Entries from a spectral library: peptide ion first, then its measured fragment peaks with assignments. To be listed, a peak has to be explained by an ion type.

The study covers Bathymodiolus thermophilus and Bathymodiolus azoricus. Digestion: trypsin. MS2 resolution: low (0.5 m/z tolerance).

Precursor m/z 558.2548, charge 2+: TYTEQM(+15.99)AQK
237.2 24 a2
265.2 22 b2
275.3 5 y2
426.3 21 y7++
495.4 9 b4
507.9 5 y8++
549.3 100 precursor-H2O++
621.5 18 y5
622.4 5 y5 iso1
623.5 7 b5
750.3 8 y6
851.5 88 y7
852.5 29 y7 iso1
952.5 7 b8-NH3
969.3 5 b8
Confidence: 0.99

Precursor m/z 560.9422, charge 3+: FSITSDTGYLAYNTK
235.2 7 b2
344.3 13 y3-H2O
355.4 46 y6++
362.3 11 y3
437.0 16 y7++
449.3 8 b4
465.3 7 y8++
487.0 19 b9++
525.3 88 y4
526.4 16 y4 iso1
534.4 16 b10-H2O++
543.4 100 b10++
596.4 89 y5
597.3 22 y5 iso1
709.4 39 y6
710.4 10 y6 iso1
715.0 17 y13-H2O++
723.9 11 y13++
809.5 28 b8
954.4 12 b9-H2O
955.4 7 b9-H2O iso1
972.5 42 b9
973.5 22 b9 iso1
1085.6 6 b10
Confidence: 0.99